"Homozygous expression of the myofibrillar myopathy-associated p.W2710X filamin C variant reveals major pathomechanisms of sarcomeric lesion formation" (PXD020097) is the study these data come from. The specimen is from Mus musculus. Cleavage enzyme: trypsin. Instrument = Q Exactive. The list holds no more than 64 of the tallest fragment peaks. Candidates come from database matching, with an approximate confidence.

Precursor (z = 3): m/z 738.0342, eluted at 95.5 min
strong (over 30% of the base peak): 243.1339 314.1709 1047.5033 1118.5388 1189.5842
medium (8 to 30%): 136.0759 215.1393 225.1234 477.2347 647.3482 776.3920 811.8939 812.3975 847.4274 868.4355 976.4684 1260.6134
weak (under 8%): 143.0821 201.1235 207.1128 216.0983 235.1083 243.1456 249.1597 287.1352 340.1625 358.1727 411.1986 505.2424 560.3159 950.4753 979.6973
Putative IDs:
  [+27.9949]-TLAYLFSGAAAAAEAESGGGGGKK (confidence 0.90)
Chemical formula: C96H150N26O34
Calculated mass: 2211.0808 Da
Matched intensity: 93%
Taxon: Mus musculus
Order taken from the database: T1-L2, F6-A9, G18-K24
Annotation: 136.0759 (immonium Y), 143.0821 (int(AA)), 207.1128 (int(AY-28)), 215.1393 (a2), 216.0983 (int(SGA)), 225.1234 (b2-18), 235.1083 (int(AY)), 243.1339 (b2), 243.1456 (int(GGK)), 287.1352 (int(SGAA)), 314.1709 (b3), 477.2347 (b4), 560.3159 (y7), 647.3482 (y8), 776.3920 (y9), 811.8939 (y19(2+)), 812.3975 (y19(2+)+i), 847.4274 (y10), 868.4355 (y20(2+)), 976.4684 (y11), 1047.5033 (y12), 1118.5388 (y13), 1189.5842 (y14), 1260.6134 (y15)